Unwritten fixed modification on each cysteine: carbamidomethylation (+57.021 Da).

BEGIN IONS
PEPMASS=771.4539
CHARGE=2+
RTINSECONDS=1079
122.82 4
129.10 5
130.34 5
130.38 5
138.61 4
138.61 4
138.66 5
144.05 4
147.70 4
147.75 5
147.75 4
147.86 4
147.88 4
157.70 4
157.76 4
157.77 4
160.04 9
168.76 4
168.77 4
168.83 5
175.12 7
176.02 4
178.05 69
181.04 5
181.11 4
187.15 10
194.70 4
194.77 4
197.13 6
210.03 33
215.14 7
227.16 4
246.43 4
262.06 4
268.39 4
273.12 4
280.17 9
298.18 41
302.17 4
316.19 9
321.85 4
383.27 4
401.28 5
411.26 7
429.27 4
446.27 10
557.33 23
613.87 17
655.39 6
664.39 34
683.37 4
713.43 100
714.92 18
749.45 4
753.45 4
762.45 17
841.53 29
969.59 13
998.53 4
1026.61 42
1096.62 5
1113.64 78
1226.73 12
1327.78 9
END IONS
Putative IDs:
1. LTTISGQKPAVTVAR [0.99]
Formula: C67H120N20O21; Calculated mass: 1540.8937 Da; Explained intensity: 66%; Order taken from the database: P9-V11, T12-A14
Marked peaks: 713.43: y7; 1113.64: y11; 1026.61: y10; 298.18: b3-18; 664.39: y13(2+); 841.53: y8; 557.33: y11(2+); 714.92: y14(2+); 762.45: precursor-18(2+); 613.87: y12(2+); 969.59: y9; 1226.73: y12; 446.27: y4; 187.15: a2; 1327.78: y13; 316.19: b3; 215.14: b2; 411.26: b4-18; 175.12: y1; 655.39: y13-18(2+); 197.13: b2-18; 401.28: a4; 273.12: SGQ internal; 683.37: b7-18; 429.27: b4; 302.17: TIS internal

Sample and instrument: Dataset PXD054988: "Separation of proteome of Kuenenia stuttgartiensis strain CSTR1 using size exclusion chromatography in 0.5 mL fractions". Origin (species): Candidatus Kuenenia stuttgartensis. Sample details: run type: fraction series; strain: CSTR1; material: cell extract; extract: size exclusion fraction F4 (0.5 mL); fraction: F4. Proteolysis was carried out with trypsin. Fragmentation by HCD; spectra measured on Orbitrap Fusion.